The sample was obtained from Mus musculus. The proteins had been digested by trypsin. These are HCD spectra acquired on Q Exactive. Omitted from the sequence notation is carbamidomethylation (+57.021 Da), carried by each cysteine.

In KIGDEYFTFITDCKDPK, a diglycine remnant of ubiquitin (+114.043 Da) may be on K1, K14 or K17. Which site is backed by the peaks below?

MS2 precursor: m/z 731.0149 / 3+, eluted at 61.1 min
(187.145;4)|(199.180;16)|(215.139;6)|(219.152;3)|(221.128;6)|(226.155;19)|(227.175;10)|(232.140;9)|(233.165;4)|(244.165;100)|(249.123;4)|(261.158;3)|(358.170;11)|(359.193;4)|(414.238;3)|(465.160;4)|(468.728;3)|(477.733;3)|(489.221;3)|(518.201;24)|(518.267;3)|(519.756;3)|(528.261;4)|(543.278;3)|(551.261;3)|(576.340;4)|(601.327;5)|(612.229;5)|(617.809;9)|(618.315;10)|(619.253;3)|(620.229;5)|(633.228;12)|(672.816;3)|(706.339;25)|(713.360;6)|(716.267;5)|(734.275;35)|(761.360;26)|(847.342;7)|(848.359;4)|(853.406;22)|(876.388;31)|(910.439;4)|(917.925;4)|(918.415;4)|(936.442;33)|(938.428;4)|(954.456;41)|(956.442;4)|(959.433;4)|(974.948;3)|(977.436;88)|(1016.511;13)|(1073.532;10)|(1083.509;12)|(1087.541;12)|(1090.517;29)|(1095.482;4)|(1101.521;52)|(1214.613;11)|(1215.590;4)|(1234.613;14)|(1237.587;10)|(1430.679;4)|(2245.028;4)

K14 bears the modification, and the peptide is KIGDEYFTFITDCK(gg)DPK. It is K14, and not K17, that fits y2 at 244.165 and y3 at 359.193. Take b8 at 954.456, y7 at 977.436 and b9 at 1101.521: this evidence fits K14 and not K1.

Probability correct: 0.99
Annotated peaks: 187.145 = internal-IT-CO; 215.139 = internal-IT; 221.128 = internal-FT-CO; 226.155 = y2-H2O; 233.165 = internal-FI-CO; 244.165 = y2; 249.123 = internal-FT; 261.158 = internal-FI; 358.170 = internal-K(gg)D; 359.193 = y3; 414.238 = b4; 465.160 = internal-GDEY; 468.728 = b8-H2O 2+; 477.733 = b8 2+; 489.221 = y7 2+; 518.201 = internal-DCK(gg); 543.278 = b5; 551.261 = b9 2+; 601.327 = y4; 619.253 = internal-TDCK(gg); 633.228 = internal-DCK(gg)D; 706.339 = b6; 761.360 = y5; 853.406 = b7; 876.388 = y6; 936.442 = b8-H2O; 954.456 = b8; 959.433 = y7-H2O; 977.436 = y7; 1073.532 = a9; 1083.509 = b9-H2O; 1090.517 = y8; 1101.521 = b9; 1214.613 = b10; 1237.587 = y9; 1430.679 = b12